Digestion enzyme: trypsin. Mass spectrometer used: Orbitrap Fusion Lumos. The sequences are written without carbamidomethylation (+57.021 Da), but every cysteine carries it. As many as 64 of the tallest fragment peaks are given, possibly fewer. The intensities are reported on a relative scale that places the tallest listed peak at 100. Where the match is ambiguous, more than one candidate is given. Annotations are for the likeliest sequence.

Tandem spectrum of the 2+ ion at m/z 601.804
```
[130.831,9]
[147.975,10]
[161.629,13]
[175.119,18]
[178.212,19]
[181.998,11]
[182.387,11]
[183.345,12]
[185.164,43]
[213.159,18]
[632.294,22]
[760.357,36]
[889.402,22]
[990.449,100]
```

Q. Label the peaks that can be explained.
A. 175.119: y1 +R; 632.294: y5; 760.357: y6 +Q; 889.402: y7 +E; 990.449: y8 +T; 213.159: b2 +VL; 185.164: a2

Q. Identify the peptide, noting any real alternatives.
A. VLTEQAEQER (prob. 0.99)

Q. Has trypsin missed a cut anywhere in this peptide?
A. Missed cleavages: none.

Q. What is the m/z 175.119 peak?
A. Peak m/z 175.119 -> y1: the last residue (R), charge 1+.

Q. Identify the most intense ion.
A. m/z 990.449 corresponds to y8, i.e. the last 8 residues (TEQAEQER), charge 1+.

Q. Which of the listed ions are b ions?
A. b2.